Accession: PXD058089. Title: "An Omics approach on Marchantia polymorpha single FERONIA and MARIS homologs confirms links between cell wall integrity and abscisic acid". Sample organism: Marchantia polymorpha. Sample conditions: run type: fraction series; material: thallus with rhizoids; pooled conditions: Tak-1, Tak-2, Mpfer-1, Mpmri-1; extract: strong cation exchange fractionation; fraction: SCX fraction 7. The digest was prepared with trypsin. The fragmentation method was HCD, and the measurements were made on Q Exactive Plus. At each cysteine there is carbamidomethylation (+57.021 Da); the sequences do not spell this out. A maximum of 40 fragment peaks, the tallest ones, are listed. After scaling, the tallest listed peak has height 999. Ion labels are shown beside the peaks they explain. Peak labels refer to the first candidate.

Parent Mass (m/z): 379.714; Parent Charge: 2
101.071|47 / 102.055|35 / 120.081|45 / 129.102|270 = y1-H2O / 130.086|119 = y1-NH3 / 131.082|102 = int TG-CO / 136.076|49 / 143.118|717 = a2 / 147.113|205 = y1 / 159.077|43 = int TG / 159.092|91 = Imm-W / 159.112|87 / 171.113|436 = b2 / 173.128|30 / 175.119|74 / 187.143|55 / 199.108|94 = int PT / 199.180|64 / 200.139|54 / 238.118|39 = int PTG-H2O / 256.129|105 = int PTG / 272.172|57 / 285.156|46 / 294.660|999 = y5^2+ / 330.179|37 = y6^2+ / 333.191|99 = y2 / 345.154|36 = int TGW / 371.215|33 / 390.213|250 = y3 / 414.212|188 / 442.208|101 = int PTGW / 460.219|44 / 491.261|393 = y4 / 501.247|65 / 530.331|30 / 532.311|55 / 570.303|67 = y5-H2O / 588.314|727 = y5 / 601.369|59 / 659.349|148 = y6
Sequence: VAPTGWK (confident, 99%)
Explained intensity: 82% | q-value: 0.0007 | Organism: Marchantia polymorpha | Observed mass: 757.413 Da | Order not fixed by the main ion series: none